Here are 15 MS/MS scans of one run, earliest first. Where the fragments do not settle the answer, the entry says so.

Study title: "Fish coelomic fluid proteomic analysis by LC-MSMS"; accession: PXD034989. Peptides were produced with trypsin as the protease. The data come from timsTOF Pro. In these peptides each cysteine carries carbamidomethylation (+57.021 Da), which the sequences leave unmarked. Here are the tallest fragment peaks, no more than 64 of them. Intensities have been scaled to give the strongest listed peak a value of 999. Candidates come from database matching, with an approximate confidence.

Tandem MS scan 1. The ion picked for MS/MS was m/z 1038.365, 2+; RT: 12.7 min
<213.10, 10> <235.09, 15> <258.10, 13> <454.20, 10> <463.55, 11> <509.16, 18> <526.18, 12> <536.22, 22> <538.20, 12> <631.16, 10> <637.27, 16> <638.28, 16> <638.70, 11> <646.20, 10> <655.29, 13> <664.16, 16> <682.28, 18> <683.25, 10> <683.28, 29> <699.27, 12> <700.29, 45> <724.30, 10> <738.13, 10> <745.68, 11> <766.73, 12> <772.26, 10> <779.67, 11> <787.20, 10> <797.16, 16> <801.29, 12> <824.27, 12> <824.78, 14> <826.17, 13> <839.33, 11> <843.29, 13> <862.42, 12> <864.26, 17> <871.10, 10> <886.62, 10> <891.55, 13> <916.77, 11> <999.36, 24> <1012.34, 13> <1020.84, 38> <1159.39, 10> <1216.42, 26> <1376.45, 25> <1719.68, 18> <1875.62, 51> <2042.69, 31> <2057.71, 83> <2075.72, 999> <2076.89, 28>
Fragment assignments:
prec 2075.72
y17 1875.62
b8 700.29
y10 1216.42
y11 1376.45
y8 999.36
y4 536.22
b8-H2O 682.28
y5 637.27
b9-NH3 843.29
b6-H2O 526.18
y14^2+ 824.27
y7 839.33
y9 1159.39
y6 724.30
Ranked matches: {"EAGGNDGVCGCCDSTCSNR": "99%"}
Modified residues: only the fixed ones
Theoretical neutral mass: 2074.7197 Da
Bond coverage: 10 of 18
Observed mass: 2074.715 Da

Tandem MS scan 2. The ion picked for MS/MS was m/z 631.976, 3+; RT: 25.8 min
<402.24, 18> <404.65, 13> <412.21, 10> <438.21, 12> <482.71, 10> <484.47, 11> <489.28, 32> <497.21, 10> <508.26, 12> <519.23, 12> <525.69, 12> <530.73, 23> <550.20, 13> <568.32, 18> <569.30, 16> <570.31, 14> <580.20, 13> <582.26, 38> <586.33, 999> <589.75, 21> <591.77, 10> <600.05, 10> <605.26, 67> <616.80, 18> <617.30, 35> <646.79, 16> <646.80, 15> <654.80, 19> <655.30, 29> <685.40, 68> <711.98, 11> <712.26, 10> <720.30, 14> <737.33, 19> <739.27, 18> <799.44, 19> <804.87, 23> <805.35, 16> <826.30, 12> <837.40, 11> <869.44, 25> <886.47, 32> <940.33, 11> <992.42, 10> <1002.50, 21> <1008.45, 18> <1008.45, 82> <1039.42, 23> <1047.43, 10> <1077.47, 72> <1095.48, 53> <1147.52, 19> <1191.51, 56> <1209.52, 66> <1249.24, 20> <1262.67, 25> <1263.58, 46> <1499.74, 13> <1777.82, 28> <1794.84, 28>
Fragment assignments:
y5 586.33
b10 1008.45
b11-H2O 1077.47
y6 685.40
b12^2+ 605.26
b12 1209.52
b12-H2O 1191.51
b11 1095.48
y4 489.28
y8 886.47
b13^2+ isotope 655.30
y17-NH3 1777.82
y17 1794.84
y8-NH3 869.44
y7 799.44
b13^2+ 654.80
y3 402.24
y5-H2O 568.32
y5-NH3 569.30
b9-H2O^2+ 438.21
Ranked matches: {"VGINNHNSGDSNVPSNLR": "90%"}
Modified residues: none
Theoretical neutral mass: 1892.9089 Da
Bond coverage: 7 of 17
Observed mass: 1892.906 Da

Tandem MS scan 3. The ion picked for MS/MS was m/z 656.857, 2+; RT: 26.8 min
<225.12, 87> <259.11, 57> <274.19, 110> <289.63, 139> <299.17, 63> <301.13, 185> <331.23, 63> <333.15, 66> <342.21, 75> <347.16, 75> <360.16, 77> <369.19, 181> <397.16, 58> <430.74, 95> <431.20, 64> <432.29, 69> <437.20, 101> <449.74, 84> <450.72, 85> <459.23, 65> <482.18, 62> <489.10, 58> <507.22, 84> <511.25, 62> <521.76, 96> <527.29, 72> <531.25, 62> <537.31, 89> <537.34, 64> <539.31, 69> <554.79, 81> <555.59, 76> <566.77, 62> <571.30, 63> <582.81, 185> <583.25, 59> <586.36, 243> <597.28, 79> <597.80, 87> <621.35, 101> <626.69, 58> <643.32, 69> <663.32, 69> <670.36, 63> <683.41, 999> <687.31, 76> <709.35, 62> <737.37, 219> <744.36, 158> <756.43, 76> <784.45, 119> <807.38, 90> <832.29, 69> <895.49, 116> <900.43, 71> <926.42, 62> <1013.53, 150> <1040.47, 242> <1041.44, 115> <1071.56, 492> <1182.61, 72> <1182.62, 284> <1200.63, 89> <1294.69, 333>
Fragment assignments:
y7 683.41
y11 1071.56
y6 586.36
y8 784.45
y9-H2O 895.49
b8-NH3 807.38
b2-NH3 225.12
y7^2+ 342.21
y11-H2O^2+ 527.29
y12-NH3 1182.61
y4 432.29
b3 299.17
y3 331.23
b5-H2O 511.25
b7-H2O 709.35
Ranked matches: {"IQGTETPPGTAIK": "99%"}
Modified residues: none
Theoretical neutral mass: 1311.7034 Da
Bond coverage: 7 of 12
Observed mass: 1311.699 Da

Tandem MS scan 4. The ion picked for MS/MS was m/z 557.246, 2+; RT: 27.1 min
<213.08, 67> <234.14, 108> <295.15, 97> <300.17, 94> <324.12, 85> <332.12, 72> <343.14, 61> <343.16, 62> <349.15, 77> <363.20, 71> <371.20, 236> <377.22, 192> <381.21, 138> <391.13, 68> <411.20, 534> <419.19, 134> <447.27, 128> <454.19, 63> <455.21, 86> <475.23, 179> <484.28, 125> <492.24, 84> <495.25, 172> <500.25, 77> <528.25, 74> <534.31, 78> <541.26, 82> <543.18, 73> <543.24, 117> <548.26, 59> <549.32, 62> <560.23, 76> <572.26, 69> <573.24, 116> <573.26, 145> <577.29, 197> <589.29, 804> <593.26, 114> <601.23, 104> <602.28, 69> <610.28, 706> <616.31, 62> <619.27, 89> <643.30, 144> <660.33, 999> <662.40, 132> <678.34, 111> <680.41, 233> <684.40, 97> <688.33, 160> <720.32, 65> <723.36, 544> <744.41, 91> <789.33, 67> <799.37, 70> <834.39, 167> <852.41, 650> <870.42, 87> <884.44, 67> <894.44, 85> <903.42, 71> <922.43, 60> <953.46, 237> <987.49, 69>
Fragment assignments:
y5 610.28
y7 852.41
y6 723.36
y8 953.46
y4 495.25
y7-H2O 834.39
y3 381.21
y5-NH3 593.26
y2 234.14
b5-H2O 601.23
int. NFS 349.15
y3-H2O 363.20
b3 391.13
int. LDN 343.16
Ranked matches: {"CTELDNFSK": "99%"}
Modified residues: only the fixed ones
Theoretical neutral mass: 1112.4808 Da
Bond coverage: 7 of 8
Observed mass: 1112.477 Da

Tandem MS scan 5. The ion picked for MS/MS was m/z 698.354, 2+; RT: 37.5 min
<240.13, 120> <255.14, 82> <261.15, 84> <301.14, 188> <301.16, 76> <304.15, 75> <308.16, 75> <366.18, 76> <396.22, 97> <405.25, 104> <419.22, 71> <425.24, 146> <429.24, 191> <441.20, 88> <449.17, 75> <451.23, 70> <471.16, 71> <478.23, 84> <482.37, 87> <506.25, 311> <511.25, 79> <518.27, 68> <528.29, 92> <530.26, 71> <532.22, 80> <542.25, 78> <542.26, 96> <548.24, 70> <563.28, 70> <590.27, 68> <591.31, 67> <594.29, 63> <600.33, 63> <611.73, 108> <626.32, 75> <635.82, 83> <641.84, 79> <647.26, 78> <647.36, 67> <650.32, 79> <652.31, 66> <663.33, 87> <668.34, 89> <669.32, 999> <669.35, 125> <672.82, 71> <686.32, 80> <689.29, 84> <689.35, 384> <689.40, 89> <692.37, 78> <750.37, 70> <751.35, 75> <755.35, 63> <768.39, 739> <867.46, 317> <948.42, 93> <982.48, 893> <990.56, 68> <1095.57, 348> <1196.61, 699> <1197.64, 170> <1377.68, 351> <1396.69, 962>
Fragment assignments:
y6 669.32
y9 982.48
y7 768.39
y11 1196.61
prec-H2O^2+ 689.35
y10 1095.57
y8 867.46
y5 506.25
b4-H2O 396.22
y2 261.15
b5-H2O 511.25
y7-NH3 751.35
y7-H2O 750.37
Ranked matches: {"AQTLDVVYSTGNK": "99%"}
Modified residues: none
Theoretical neutral mass: 1394.7042 Da
Bond coverage: 8 of 12
Observed mass: 1394.693 Da

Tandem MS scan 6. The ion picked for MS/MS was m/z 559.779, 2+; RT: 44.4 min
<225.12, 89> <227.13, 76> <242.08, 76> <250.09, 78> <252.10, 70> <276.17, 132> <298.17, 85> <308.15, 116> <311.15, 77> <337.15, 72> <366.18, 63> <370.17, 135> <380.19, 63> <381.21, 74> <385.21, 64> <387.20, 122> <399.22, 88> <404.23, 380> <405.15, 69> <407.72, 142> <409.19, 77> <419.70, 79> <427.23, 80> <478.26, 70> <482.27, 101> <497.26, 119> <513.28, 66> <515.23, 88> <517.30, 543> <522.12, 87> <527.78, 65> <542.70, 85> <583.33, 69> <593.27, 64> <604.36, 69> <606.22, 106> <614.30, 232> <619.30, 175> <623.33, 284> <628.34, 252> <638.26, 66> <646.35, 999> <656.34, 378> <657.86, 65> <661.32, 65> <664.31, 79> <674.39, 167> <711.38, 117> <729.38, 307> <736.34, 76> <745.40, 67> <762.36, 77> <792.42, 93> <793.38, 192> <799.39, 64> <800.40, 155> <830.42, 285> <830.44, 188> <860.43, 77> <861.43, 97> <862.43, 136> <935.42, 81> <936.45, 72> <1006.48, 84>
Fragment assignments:
y5 646.35
y4 517.30
y3 404.23
y6-CH4SO 729.38
y5-H2O 628.34
y6 793.38
y7-CH4SO 830.44
y2 276.17
y3-NH3 387.20
b3-H2O 308.15
b2 225.12
a3 298.17
Ranked matches: {"(pyro)-QLTM(ox)EIQTR": "99%"}
Modified residues: cyclisation to pyroglutamate on the N-terminus and oxidation on M4
Theoretical neutral mass: 1117.5438 Da
Bond coverage: 6 of 8
Observed mass: 1117.543 Da

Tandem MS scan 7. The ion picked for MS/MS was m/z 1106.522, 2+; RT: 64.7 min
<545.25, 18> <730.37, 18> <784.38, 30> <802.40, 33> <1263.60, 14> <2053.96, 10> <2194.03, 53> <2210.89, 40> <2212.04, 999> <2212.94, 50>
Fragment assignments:
prec 2212.04
b9 802.40
b9-H2O 784.38
b6 545.25
y7 730.37
y11 1263.60
y19 2053.96
Ranked matches: {"GTGEVTGTVFFEQEGDNTPVK": "90%"}
Modified residues: none
Theoretical neutral mass: 2211.0332 Da
Bond coverage: 5 of 20
Observed mass: 2211.029 Da

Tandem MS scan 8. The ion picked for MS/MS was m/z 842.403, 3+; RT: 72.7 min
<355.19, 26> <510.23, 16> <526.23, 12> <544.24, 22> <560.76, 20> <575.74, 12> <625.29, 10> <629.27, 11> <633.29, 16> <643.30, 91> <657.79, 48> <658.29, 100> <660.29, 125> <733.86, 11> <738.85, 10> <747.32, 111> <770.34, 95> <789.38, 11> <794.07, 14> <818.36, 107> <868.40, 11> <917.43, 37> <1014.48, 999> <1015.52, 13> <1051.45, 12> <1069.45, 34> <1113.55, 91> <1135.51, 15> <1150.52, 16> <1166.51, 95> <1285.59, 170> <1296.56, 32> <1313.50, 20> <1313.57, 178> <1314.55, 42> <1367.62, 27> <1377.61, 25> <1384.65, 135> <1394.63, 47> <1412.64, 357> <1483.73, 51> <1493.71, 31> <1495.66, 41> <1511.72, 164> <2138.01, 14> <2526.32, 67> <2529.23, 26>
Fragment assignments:
y10 1014.48
b12 1412.64
b11 1313.57
a11 1285.59
b13 1511.72
a12 1384.65
y6 660.29
y7 747.32
y8 818.36
b10 1166.51
b6 770.34
y11 1113.55
b12-H2O 1394.63
y9 917.43
b9 1069.45
b11-NH3 1296.56
b13-H2O 1493.71
int. PVAS 355.19
int. PDSPF 544.24
b9-H2O^2+ 526.23
b9-H2O 1051.45
Ranked matches: {"FNEEHIPDSPFVVPVASPSDDAR": "90%"}
Modified residues: none
Theoretical neutral mass: 2524.1870 Da
Bond coverage: 10 of 22
Observed mass: 2524.187 Da

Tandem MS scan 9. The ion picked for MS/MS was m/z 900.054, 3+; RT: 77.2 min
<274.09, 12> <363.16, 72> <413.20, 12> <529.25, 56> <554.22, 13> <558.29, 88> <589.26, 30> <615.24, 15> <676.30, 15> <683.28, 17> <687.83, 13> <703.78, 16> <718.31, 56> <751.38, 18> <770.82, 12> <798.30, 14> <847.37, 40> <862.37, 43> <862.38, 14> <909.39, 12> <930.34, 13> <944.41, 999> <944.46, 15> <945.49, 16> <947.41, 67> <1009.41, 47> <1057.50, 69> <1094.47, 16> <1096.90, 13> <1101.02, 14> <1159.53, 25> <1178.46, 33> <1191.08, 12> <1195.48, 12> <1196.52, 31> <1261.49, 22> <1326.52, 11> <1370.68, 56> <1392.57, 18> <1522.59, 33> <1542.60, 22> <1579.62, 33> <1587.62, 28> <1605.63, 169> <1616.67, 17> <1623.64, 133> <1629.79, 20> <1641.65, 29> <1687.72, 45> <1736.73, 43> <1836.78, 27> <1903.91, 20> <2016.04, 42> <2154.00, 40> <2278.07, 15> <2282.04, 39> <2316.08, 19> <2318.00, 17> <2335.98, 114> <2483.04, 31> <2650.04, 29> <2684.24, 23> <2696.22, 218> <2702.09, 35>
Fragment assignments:
y8 944.41
b13-H2O 1623.64
y19 2335.98
y5 558.29
b3 363.16
y9 1057.50
y6 718.31
y9^2+ 529.25
b8 1009.41
b7 862.37
b14-H2O 1736.73
y7 847.37
b12-H2O 1522.59
b9-NH3 1178.46
y20 2483.04
b5 589.26
b13 1641.65
y15 1836.78
int. PECPAQ 683.28
b6 676.30
b9 1195.48
Ranked matches: {"SQFPESWM(ox)WEDTTLPECPAQDK": "99%"}
Modified residues: oxidation on M8
Theoretical neutral mass: 2697.1363 Da
Bond coverage: 12 of 21
Observed mass: 2697.140 Da

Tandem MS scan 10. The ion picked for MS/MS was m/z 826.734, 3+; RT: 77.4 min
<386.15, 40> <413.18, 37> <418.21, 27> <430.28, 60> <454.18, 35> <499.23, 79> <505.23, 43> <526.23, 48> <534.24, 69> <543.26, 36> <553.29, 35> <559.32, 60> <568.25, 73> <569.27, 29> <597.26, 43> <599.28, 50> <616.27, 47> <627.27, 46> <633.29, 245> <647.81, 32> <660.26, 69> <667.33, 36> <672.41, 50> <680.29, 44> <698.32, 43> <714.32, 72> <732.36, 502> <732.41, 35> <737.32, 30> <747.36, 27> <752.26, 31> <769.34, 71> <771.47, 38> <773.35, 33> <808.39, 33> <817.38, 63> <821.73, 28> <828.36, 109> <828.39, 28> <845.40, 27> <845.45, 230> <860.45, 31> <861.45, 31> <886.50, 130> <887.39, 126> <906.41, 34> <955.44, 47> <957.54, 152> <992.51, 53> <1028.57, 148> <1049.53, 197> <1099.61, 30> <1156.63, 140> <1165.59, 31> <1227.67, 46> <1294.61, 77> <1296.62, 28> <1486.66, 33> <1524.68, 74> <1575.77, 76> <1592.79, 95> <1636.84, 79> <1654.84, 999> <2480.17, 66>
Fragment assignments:
y6 732.36
y5 633.29
y7 845.45
y9 1049.53
b8 887.39
y11 1294.61
b6 660.26
y8 992.51
y5-NH3 616.27
y4 505.23
b14 1486.66
b7 773.35
y11^2+ 647.81
y3 418.21
Ranked matches: {"EIEGACINPTVMNGFIVQSNER": "50%", "EIEGACINPTVMNGFLVQSNER": "50%"}
The sequence fits with Ile and with Leu.
Observed mass: 2477.180 Da

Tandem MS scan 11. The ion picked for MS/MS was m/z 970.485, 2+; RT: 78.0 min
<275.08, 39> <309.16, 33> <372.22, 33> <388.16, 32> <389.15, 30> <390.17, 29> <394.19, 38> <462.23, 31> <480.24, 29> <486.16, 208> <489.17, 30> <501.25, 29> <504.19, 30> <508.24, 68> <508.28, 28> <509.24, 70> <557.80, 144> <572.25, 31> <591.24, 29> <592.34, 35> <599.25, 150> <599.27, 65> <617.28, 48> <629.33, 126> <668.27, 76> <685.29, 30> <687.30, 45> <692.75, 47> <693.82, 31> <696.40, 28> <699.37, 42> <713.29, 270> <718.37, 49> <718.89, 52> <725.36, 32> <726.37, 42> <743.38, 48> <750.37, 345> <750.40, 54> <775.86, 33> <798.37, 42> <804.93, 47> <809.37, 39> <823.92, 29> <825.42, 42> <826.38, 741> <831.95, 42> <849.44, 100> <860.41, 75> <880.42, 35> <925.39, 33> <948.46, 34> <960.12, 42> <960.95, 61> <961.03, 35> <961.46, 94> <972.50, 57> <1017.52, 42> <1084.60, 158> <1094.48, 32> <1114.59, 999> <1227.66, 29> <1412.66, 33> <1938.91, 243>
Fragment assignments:
y10 1114.59
b7 826.38
y6 750.37
b6 713.29
b4 486.16
b5 599.25
y10^2+ 557.80
int. PPAVYT 629.33
y7 849.44
prec-H2O^2+ 961.46
y13-H2O^2+ 718.89
a7 798.37
y9 1017.52
y3 372.22
int. CLN 388.16
int. DCL 389.15
int. CLNL 501.25
y11 1227.66
Ranked matches: {"(pyro)-QVDCLNLPPAVYTNPQK": "99%"}
Modified residues: cyclisation to pyroglutamate on the N-terminus
Theoretical neutral mass: 1938.9509 Da
Bond coverage: 8 of 16
Observed mass: 1938.955 Da

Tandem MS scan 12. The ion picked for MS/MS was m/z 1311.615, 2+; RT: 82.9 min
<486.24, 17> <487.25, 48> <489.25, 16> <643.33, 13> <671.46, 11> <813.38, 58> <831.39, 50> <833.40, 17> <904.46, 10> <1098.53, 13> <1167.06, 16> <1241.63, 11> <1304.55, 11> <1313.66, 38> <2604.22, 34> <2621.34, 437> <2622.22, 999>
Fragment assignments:
prec 2622.22
b8-H2O 813.38
b8 831.39
y5 487.25
y22^2+ 1167.06
y7 643.33
b12 1241.63
Ranked matches: {"AAM(ox)PTETIPVLTDNMFCAGVPEGGK": "60%"}
Observed mass: 2621.215 Da

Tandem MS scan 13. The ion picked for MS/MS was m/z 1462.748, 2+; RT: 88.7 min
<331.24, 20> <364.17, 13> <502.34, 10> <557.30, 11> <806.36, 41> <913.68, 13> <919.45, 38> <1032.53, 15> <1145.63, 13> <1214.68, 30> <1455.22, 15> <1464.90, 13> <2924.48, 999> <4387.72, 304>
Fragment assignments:
prec 2924.48
b7 806.36
b8 919.45
y13 1214.68
y3 331.24
b9 1032.53
b10 1145.63
Ranked matches: {"FSETQNVILIETDGYSNTGGSPLAVLAK": "60%"}
Observed mass: 2923.481 Da

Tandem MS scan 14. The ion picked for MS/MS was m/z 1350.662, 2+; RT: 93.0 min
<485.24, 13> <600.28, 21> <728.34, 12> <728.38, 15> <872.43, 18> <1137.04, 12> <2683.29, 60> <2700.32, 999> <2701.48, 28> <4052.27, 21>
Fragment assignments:
prec 2700.32
y4 600.28
b9 872.43
b7 728.38
y3 485.24
y5 728.34
Ranked matches: {"VSLELEGGSSTILLEEDVTQDFYR": "60%"}
Observed mass: 2699.309 Da

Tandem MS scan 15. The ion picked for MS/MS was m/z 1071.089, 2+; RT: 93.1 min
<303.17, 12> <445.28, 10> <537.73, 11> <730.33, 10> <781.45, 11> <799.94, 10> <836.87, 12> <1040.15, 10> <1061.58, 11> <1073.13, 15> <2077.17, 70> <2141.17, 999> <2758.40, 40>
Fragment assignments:
prec 2141.17
y14^2+ 799.94
Ranked matches: {"STLVAALGALHALYM(ox)PLEVR": "60%"}
Observed mass: 2140.163 Da